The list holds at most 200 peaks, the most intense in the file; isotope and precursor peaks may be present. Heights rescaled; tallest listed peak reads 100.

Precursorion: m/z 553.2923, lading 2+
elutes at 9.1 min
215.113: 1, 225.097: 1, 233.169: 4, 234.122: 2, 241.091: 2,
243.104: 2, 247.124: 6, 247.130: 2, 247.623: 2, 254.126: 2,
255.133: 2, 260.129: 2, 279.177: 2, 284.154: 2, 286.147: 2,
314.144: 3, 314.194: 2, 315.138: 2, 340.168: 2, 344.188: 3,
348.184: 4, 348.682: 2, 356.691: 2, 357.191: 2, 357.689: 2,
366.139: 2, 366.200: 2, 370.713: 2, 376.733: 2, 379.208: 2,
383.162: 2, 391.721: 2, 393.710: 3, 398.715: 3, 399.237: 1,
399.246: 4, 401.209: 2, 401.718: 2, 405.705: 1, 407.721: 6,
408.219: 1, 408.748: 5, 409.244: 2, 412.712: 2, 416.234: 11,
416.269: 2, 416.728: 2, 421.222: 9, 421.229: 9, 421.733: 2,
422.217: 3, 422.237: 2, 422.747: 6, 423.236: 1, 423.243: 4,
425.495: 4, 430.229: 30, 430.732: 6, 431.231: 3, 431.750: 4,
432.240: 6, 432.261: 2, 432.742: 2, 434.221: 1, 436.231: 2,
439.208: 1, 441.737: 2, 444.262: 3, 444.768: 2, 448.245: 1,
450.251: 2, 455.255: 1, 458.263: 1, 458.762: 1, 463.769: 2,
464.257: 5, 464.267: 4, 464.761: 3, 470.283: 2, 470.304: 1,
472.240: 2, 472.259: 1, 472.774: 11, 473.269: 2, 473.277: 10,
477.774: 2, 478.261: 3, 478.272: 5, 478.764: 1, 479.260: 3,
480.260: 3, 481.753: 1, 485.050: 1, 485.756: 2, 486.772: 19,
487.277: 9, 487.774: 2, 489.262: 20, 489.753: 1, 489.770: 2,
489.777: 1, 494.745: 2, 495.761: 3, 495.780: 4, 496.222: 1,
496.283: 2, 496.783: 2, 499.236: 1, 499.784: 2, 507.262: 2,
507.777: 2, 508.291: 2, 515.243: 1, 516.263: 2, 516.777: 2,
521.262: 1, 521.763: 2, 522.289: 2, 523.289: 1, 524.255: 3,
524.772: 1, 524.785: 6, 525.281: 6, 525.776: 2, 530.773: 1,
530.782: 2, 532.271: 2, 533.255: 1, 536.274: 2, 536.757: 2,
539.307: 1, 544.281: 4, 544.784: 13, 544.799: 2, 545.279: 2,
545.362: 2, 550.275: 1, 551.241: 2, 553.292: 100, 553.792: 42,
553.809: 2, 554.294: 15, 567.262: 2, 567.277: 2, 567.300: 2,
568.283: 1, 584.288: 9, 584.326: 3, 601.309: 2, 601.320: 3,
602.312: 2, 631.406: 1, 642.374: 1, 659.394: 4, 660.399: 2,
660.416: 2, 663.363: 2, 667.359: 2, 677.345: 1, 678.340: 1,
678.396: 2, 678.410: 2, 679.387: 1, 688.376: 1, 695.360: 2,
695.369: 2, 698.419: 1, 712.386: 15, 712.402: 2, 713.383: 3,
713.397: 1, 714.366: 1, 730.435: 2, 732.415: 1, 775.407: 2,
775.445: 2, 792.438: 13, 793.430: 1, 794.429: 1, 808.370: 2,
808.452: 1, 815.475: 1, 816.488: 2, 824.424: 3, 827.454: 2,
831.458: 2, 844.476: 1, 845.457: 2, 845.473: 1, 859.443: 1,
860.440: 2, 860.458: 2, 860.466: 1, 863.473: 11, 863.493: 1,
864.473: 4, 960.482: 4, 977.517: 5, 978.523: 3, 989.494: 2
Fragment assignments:
mz,ion
247.124,y2 +LD
522.289,y4 +KF
678.396,y5 +R
792.438,y6 +N
863.473,y7 +A
432.240,y7++
977.517,y8 +N
489.262,y8++
524.785,y9++ +A
243.104,b3 +GAN
314.144,b4 +A
584.288,b6 +NR
712.386,b7 +K
356.691,b7++
859.443,b8 +F
430.229,b8++
486.772,b9++ +L
775.407,y6-NH3
845.457,y7-H2O
960.482,y8-NH3
480.260,y8-H2O++
516.263,y9-NH3++
225.097,b3-H2O
567.262,b6-NH3
695.360,b7-NH3
348.184,b7-NH3++
421.222,b8-H2O++
477.774,b9-H2O++
478.261,b9-NH3++
215.113,a3
831.458,a8
544.281,prec-H2O++
544.784,prec-NH3++
553.292,prec++
399.246,int NRK
470.283,int ANRK
348.682,b7-NH3++ M+1
430.732,b8++ M+1
431.231,b8++ M+2
432.742,y7++ M+1
478.764,b9-NH3++ M+1
487.277,b9++ M+1
487.774,b9++ M+2
553.792,prec++ M+1
554.294,prec++ M+2
713.383,b7 M+1
864.473,y7 M+1
978.523,y8 M+1
Candidate sequences:
1. GANANRKFLD | 99%
PTMs: none; Calculated mass: 1104.5676 Da; Error: +2.2 ppm; Explained intensity: 54%; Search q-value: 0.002; Source protein: V-type proton ATPase subunit E 1 (Atp6v1e1, P50518); Taxon: Mus musculus; Order taken from the database: none

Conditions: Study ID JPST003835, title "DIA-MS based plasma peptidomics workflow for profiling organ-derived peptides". Sample: Mus musculus. Recorded for this sample: material: cerebellum; extract: endogenous peptide extract. These are peptides measured without any protease digest. Source instrument: timsTOF HT.